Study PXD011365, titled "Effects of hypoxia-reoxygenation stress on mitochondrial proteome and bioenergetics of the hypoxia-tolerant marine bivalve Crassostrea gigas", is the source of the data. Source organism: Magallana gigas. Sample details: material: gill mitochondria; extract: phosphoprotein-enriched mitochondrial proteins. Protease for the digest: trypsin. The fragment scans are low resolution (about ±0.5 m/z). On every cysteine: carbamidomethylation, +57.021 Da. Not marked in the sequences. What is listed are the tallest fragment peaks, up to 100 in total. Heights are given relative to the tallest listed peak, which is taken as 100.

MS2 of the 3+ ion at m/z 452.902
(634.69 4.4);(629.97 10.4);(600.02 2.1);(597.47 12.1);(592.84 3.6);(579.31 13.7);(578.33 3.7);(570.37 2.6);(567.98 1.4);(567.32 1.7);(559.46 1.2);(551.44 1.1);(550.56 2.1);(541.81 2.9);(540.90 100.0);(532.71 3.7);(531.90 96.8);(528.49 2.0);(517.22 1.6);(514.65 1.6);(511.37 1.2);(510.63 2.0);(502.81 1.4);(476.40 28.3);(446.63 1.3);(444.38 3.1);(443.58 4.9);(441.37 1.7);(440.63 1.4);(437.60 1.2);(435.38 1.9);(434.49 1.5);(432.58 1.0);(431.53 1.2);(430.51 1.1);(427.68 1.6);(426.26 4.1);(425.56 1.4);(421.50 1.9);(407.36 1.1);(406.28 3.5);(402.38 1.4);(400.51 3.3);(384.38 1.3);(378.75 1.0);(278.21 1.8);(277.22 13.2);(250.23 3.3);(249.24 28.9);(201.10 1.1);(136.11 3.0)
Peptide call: YIEPSHIDQVR, very high, 99%
PTMs: none
Elemental formula: C60H93N17O19
Explained intensity: 72%
Cleavages seen: 3 of 10
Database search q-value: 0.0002
Observed mass: 1355.684 Da
Residues whose order the peaks leave open: P4-R11
Interpreted peaks: 249.24 a2, 277.22 b2, 406.28 b3, 407.36 b3 M+1, 476.40 y8^2+, 531.90 y9-H2O^2+, 540.90 y9^2+, 597.47 y10^2+